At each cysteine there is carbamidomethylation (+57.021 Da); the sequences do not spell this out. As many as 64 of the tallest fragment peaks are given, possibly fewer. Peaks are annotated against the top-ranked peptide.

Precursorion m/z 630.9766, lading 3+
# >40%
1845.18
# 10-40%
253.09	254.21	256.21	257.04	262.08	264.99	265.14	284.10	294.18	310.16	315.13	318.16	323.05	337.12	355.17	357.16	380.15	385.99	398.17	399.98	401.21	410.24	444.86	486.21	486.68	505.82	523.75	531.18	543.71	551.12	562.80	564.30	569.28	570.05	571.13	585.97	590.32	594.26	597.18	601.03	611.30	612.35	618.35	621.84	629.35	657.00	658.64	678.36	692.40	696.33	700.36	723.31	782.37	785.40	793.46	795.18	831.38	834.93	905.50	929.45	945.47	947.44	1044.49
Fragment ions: 294.18 (y2+ +FK); 831.38 (y7+); 947.44 (b9+); 696.33 (b7-NH3+); 782.37 (b8-H2O+); 929.45 (b9-H2O+)
Call: GVNEELASFISAYSEFK
Confidence: uncertain, 60%

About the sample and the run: Origin (species): Saccharomyces cerevisiae. Sample conditions: material: mitochondria. Digested with trypsin. The instrument was impact II. Processing: isotope clusters collapsed and converted to charge 1; other peaks left as measured.